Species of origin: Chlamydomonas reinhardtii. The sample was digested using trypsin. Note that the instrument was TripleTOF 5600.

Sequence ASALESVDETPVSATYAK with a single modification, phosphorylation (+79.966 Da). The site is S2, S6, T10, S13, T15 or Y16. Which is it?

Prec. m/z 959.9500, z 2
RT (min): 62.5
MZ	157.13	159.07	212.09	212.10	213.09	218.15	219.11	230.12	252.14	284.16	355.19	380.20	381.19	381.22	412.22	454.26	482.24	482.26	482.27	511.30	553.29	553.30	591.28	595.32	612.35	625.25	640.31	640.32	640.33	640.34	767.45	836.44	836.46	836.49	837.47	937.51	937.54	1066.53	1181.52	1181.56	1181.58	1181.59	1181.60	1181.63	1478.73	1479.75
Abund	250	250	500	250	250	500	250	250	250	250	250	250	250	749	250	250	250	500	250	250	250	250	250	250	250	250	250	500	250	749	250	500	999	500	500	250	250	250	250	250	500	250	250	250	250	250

A fit to b2 at 159.07 and b3 at 230.12 is obtained with S6 and not with S2. y11 2+ at 591.28, y9 at 937.51 and y10 at 1066.53 can be matched with the modification on S6, but not with it on T10. Ion evidence (y11 2+ at 591.28, y8 at 836.44 and y9 at 937.51) fits S6, not S13. The location is S6: ASALES(+79.97)VDETPVSATYAK.

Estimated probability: 99%
Peak annotations:
m/z 159.07: b2
m/z 212.10: b3-H2O
m/z 218.15: y2
m/z 230.12: b3
m/z 355.19: internal PVSA
m/z 381.22: y3
m/z 482.26: y4
m/z 553.30: y5
m/z 591.28: y11 2+
m/z 640.33: y6
m/z 836.44: y8
m/z 937.51: y9
m/z 1066.53: y10
m/z 1181.56: y11